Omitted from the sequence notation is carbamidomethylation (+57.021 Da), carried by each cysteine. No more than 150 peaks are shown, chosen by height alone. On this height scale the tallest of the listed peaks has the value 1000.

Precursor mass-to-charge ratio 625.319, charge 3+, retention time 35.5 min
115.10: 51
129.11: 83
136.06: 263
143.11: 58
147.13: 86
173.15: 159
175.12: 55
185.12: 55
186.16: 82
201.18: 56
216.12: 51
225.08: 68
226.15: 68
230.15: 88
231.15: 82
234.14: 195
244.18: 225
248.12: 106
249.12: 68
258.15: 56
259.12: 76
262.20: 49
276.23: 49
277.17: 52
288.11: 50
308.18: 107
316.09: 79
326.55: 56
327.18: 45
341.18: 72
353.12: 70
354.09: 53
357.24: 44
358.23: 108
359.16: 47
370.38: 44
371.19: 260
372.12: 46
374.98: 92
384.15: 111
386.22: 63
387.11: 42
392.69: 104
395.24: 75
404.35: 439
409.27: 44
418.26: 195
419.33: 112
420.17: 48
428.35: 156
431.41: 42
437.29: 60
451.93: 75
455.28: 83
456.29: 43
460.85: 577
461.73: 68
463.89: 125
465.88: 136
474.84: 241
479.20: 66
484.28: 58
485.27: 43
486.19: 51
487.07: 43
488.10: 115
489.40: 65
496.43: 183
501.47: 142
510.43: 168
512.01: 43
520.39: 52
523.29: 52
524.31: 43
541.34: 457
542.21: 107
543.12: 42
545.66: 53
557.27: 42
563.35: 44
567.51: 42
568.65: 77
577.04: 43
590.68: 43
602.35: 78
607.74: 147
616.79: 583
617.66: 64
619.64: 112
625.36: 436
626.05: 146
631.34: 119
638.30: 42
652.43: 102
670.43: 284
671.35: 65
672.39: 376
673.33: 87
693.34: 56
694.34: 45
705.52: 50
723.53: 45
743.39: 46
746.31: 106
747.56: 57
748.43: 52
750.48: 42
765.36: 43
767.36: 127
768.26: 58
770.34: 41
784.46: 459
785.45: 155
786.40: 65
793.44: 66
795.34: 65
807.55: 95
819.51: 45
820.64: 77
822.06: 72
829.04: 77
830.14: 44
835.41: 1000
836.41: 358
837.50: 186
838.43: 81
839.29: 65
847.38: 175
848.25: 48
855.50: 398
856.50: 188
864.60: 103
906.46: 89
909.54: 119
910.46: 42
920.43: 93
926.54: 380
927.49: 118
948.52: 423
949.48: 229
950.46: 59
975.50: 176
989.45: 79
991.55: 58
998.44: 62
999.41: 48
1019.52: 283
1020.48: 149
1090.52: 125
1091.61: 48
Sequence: SLERGEYLAANEGLHSK 99%
Modifications: none; Matched intensity: 48%; Measured neutral mass: 1872.935 Da; Order not shown by the fragments: S1-L2, E3-E6
Interpreted peaks: y1 at 147.13, y2 at 234.14, y3 at 371.19, y3^2 at 186.16, y4 at 484.28, y5 at 541.34, y6 at 670.43, y7 at 784.46, y7^2 at 392.69, y8 at 855.50, y8^2 at 428.35, y9 at 926.54, b2 at 201.18, b6 at 672.39, b7 at 835.41, b7^2 at 418.26, b8 at 948.52, b8^2 at 474.84, b9 at 1019.52, b9^2 at 510.43, b10 at 1090.52, b16^2 at 864.60, y1-H2O at 129.11, y5-H2O at 523.29, y7-NH3 at 767.36, b8-H2O^2 at 465.88, b9-H2O^2 at 501.47, a2 at 173.15, y9^2 or y13^3 at 463.89, p-H2O^3 at 619.64, immonium Y at 136.06, y3 iso1 at 372.12, y5 iso1 at 542.21, y6 iso1 at 671.35, b6 iso1 at 673.33, y7-NH3 iso1 at 768.26, y7 iso1 at 785.45, b7 iso1 at 836.41, y8 iso1 at 856.50, y9 iso1 at 927.49, b8 iso1 at 949.48, b9 iso1 at 1020.48, b10 iso1 at 1091.61

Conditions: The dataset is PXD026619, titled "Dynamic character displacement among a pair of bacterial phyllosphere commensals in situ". Species listed for the study: Rhizobium sp. Leaf68 and Sphingomonas sp. Leaf257. The proteins underwent trypsin digestion. The measurements used Orbitrap Fusion as the mass spectrometer and HCD for fragmentation. Expect fragment mass errors of up to 0.5 m/z.